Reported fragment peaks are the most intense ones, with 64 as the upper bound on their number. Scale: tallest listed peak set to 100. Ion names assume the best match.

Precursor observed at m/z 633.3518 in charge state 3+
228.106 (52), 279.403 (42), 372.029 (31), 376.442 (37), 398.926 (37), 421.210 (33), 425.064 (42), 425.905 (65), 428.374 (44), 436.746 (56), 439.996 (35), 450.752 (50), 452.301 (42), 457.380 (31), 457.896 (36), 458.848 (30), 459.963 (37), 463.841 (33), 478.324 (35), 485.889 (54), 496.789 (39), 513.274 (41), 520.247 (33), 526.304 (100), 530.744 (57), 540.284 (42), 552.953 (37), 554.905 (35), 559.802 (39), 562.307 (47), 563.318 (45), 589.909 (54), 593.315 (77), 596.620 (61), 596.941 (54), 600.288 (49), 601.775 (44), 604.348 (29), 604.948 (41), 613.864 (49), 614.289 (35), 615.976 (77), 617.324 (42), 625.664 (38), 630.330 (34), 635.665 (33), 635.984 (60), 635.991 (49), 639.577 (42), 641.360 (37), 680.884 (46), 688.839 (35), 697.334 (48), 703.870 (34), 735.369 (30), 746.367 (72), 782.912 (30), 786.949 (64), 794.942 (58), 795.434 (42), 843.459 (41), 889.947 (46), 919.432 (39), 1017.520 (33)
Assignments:
| m/z | ion |
|---|---|
| 641.360 | y12^2 |
| 786.949 | y15^2 |
| 617.324 | b6 |
| 746.367 | b7 |
| 794.942 | b15^2 |
| 843.459 | b16^2 |
| 680.884 | y13-H2O^2 |
Peptide candidates:
1. VPEPPPEPPKKTPPPPPP 0.90
Modifications: none | Formula: C91H140N20O24 | Theoretical neutral mass: 1897.0349 Da | Mass error: -0.7 ppm | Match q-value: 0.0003 | Protein match: Ryanodine receptor 1 (Ryr1, E9PZQ0) | Precursor neutral mass: 1897.034 Da | Order taken from the database: V1-E3, P8-P15

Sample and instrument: The origin of the sample is Mus musculus. Digestion protocol: none (no protease). For these measurements the instrument was timsTOF HT.